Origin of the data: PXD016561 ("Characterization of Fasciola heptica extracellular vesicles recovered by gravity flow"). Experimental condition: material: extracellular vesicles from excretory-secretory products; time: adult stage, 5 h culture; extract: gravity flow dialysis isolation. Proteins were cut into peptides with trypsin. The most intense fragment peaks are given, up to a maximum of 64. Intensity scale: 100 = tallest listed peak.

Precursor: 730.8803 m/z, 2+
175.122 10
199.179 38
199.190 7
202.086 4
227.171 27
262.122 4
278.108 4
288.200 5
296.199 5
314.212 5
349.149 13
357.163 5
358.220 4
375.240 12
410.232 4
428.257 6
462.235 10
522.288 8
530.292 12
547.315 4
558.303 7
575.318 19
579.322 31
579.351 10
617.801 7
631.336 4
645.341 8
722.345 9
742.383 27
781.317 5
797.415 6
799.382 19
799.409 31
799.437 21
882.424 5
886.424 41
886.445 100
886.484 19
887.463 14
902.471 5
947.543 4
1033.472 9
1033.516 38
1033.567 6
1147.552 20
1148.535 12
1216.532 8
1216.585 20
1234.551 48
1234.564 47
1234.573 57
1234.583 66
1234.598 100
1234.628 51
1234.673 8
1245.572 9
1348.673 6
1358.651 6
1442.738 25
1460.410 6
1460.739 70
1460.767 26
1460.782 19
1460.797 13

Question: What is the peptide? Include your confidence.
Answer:
#1 IISNFSGYGFSLR - 99%

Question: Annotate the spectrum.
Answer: y1 = 175.122, y2 = 288.200, y3 = 375.240, y5 = 579.322, y6 = 742.383, y7 = 799.409, y8 = 886.445, y9 = 1033.516, y10 = 1147.552, y11 = 1234.583, y11++ = 617.801, b2 = 227.171, b3 = 314.212, b4 = 428.257, b5 = 575.318, b8 = 882.424, y11-H2O = 1216.585, b3-H2O = 296.199, b4-H2O = 410.232, b5-NH3 = 558.303, a2 = 199.179, internal SNF = 349.149, internal ISNF = 462.235

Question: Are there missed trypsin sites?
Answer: Zero.

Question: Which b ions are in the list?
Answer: b2, b3, b4, b5 and b8.